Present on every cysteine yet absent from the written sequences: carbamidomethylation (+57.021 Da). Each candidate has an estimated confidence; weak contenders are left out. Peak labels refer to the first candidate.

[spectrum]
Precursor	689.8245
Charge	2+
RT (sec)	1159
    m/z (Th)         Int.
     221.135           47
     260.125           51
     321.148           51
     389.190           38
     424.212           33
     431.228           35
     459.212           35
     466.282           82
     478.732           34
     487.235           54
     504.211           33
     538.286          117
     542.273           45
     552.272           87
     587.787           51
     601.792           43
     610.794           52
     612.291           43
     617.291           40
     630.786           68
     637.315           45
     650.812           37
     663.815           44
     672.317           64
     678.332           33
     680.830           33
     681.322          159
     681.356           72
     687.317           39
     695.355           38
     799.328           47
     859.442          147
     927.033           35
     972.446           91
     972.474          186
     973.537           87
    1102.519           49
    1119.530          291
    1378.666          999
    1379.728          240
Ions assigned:
y8 1119.530
precursor-NH3^2 681.322
y7 972.446
y3 466.282
y10-NH3^2 630.786
y9^2 610.794
b3 260.125
y8-NH3 1102.519
b7 799.328
y9-H2O^2 601.792
b4-H2O 389.190
y5 695.355
y5-NH3 678.332
precursor-H2O^2 680.830
b5-NH3 504.211
Top hit: TGTFNYDNKYR
Est. probability: 99%
Modified residues: none | Chemical formula: C61H87N17O20 | Precursor error: +2.3 ppm | Explained intensity: 29% | Backbone bonds with an ion: 6 of 10 | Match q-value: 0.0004 | Precursor neutral mass: 1377.634 Da | Residues the ladder does not order: T1-G2, N5-Y6, K9-R11

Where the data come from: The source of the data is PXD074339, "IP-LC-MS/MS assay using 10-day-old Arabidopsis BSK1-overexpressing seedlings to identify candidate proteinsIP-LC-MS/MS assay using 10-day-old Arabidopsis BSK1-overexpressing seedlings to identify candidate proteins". The biological source of the sample is Arabidopsis thaliana. Experimental condition: material: seedlings; time: 10 days; extract: anti-GFP immunoprecipitation. Peptides were generated by digestion with trypsin. Recorded with CID fragmentation (instrument: timsTOF Pro).